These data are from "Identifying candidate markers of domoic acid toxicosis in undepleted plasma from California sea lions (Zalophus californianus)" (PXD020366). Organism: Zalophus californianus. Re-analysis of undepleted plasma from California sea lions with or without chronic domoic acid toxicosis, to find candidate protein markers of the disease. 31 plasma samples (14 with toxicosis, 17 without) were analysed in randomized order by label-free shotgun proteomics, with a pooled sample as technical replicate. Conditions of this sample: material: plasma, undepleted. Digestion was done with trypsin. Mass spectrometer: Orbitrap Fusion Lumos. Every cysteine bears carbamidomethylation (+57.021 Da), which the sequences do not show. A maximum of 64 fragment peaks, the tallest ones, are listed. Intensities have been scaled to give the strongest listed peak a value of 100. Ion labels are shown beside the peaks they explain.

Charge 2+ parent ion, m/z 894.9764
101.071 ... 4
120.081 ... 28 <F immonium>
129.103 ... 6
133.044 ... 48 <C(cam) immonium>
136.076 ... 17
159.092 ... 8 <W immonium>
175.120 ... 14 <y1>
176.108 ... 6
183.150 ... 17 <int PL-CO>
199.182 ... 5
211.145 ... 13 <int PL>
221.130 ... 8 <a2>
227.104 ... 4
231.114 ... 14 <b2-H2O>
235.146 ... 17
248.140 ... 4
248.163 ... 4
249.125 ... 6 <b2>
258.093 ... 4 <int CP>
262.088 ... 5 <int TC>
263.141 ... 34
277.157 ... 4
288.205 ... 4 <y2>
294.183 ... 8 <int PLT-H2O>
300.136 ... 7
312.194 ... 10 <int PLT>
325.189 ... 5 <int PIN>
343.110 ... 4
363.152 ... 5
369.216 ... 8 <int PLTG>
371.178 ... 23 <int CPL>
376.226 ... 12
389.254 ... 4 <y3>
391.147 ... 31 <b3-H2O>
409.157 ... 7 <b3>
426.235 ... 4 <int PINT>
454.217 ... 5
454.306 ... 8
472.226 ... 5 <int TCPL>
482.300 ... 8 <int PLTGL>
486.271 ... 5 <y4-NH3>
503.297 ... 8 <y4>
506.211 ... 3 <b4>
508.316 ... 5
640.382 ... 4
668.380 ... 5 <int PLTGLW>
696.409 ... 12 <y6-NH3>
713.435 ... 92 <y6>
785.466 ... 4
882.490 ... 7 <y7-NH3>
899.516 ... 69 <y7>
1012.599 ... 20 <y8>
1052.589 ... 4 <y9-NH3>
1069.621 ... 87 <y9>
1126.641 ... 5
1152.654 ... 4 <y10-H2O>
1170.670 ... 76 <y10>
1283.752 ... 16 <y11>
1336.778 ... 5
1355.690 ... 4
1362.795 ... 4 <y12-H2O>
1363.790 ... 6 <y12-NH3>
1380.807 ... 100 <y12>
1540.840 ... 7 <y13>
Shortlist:
1. FTCPLTGLWPINTLR: confident, 99%
Modifications: only the fixed ones; Formula: C83H129N21O21S; Error: -0.6 ppm; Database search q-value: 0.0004; Protein's organism: Zalophus californianus